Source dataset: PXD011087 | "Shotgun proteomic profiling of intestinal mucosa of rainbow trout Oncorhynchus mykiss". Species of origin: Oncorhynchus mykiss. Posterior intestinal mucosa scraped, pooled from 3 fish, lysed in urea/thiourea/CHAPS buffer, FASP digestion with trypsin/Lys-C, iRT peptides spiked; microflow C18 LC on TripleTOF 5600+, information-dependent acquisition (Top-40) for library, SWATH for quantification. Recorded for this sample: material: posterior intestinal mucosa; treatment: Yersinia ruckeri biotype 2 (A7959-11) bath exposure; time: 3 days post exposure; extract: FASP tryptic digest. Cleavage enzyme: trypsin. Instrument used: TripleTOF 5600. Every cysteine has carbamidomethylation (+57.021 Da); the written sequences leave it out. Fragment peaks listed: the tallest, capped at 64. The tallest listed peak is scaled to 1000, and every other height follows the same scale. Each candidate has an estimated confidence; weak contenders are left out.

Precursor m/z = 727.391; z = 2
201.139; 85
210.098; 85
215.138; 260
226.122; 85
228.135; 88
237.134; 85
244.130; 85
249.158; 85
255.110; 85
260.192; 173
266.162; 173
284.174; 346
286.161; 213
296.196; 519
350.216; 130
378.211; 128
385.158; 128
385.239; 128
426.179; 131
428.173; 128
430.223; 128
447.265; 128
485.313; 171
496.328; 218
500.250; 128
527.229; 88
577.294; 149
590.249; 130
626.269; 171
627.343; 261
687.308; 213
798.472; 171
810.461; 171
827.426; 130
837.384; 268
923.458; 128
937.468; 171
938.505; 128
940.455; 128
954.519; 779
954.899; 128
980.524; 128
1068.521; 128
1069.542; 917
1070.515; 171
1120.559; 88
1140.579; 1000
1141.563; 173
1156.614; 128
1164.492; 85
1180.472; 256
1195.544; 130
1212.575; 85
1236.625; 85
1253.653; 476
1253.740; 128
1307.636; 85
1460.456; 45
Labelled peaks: y2 +HK 284.17, y4 +LV 496.33, y6 +QW 810.46, y8 +GS 954.52, y9 +D 1069.54, y10 +A 1140.58, y11 +L 1253.65, y11++ 627.34, b4 385.24, y2-H2O 266.16, y11-NH3 1236.63, b3-H2O 296.20, b9-H2O 940.46, int TL 215.14, int VH 237.13, int LVH 350.22
Likeliest peptide: VTLADGSQWLVHK
Estimated confidence: high
PTMs: none
Elemental formula: C66H104N18O19
Calculated monoisotopic mass: 1452.7725 Da
Explained intensity: 50%
Cleavages seen: 7 of 12
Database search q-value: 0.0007
Source protein: Uncharacterized protein (A0A8C7NFP6)
Species: Oncorhynchus mykiss
Neutral mass: 1452.767 Da